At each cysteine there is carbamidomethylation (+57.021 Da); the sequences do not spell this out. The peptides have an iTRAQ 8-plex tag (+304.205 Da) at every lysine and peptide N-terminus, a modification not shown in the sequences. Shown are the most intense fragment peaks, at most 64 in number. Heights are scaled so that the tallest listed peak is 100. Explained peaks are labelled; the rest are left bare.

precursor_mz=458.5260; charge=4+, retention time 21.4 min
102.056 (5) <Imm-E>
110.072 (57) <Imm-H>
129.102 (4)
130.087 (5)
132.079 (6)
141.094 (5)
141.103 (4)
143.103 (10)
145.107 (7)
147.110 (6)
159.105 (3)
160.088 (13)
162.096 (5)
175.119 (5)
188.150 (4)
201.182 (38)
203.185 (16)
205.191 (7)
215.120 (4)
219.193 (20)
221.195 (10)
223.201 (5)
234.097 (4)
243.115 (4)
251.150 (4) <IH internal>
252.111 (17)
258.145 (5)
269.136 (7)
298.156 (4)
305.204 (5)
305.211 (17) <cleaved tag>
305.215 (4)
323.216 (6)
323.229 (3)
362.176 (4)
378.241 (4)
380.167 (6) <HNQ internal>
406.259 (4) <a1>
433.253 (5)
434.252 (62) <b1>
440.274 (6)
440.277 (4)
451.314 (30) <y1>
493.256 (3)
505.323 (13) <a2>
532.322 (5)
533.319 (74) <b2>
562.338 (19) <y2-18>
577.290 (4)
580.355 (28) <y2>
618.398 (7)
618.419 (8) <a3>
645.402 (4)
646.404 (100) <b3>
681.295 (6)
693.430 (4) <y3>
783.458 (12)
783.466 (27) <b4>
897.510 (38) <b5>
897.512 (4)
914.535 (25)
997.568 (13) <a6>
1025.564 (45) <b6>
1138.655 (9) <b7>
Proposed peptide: EVIHNQLLEK [high]
Mass error: -4.1 ppm
Backbone bonds with an ion: 9 of 9
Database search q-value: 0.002
Precursor neutral mass: 1830.075 Da

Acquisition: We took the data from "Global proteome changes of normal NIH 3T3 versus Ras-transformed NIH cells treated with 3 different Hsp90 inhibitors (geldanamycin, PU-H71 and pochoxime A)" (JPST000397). Organism of origin: Mus musculus. Conditions of this sample: material: cultured fibroblast cells; time: 24 h treatment; medium: DMEM with 10% fetal bovine serum; mixed in run: normal NIH-3T3 and Ras-transformed NIH-3T3 cells treated with vehicle (DMSO), geldanamycin, PU-H71 or pochoxime A. The proteins were cleaved with trypsin. Analysis was carried out on TripleTOF 5600.